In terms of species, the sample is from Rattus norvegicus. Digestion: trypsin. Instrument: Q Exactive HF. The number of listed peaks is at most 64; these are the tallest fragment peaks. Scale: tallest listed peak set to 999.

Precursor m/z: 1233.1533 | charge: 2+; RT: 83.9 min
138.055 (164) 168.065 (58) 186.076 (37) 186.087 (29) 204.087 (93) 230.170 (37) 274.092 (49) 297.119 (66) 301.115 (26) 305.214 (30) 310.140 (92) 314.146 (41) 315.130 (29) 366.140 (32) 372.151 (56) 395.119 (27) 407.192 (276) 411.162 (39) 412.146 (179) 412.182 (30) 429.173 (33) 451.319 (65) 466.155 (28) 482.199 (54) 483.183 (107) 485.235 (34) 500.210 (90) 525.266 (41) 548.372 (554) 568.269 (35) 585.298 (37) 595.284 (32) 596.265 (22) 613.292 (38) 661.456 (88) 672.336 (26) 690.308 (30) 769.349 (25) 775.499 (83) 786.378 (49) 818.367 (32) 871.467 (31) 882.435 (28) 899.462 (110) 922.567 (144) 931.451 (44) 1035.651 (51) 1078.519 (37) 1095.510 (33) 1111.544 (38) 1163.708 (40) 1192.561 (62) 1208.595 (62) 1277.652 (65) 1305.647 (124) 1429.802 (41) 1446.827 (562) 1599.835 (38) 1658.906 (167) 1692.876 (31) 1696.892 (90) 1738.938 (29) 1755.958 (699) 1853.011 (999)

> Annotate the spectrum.
1853.011 → y14
1755.958 → y13
1446.827 → y10
548.372 → y2
407.192 → int(PPPD)
412.146 → b4-NH3
1658.906 → y12
922.567 → y5
483.183 → b5-NH3
310.140 → int(PPD)
500.210 → b5
661.456 → y3
775.499 → y4
297.119 → b3-NH3
451.319 → y1
372.151 → int(GQDA)
482.199 → b5-H2O
1035.651 → y6
1429.802 → y10-NH3
525.266 → int(PGEQI)
314.146 → b3
1163.708 → y7
411.162 → b4-H2O
613.292 → b6
585.298 → a6
429.173 → b4
595.284 → b6-H2O
305.214 → cleaved tag
412.182 → int(PGEQ)
315.130 → int(QDA)
186.087 → b2
1738.938 → y13-NH3
301.115 → int(GQD)
672.336 → int(PGEQIF)
596.265 → b6-NH3

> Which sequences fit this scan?
1) QGQDAIPPPDPGEQIFNLPK[TMTpro]: 0.99

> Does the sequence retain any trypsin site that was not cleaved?
No site was missed.

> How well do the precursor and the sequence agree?
The error is -0.1 ppm relative to the theoretical m/z of 1233.1534.

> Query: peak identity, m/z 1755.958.
The peak at m/z 1755.958 comes from y13, that is, the last 13 residues (PPDPGEQIFNLPK), charge 1+.